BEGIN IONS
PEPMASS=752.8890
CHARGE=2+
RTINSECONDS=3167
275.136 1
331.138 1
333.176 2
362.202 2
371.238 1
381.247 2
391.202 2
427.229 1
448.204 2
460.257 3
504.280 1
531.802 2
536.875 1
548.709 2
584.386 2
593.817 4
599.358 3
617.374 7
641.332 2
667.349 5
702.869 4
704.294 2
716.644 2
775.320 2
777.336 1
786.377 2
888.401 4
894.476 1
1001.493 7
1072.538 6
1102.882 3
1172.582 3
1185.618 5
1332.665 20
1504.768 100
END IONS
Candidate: TAFIALLAYADGEK with a sodium ion in place of a proton (+21.982 Da) (unlocalised) (confidence 90%)
Source protein: Large ribosomal subunit protein uL2 (rplB, A5FMZ7) | Protein positions: 88-101 | Species: Flavobacterium johnsoniae
Fragment annotation: 1504.768 p; 1332.665 y12; 1001.493 y9; 617.374 b6; 1072.538 y10; 1185.618 y11; 888.401 y8; 1172.582 b11; 599.358 b6-18; 775.320 y7; 704.294 y6; 333.176 y3; 504.280 b5

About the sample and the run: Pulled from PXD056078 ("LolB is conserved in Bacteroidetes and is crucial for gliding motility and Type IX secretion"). Source organism: Flavobacterium johnsoniae. The protease here was trypsin. Instrument = timsTOF Pro.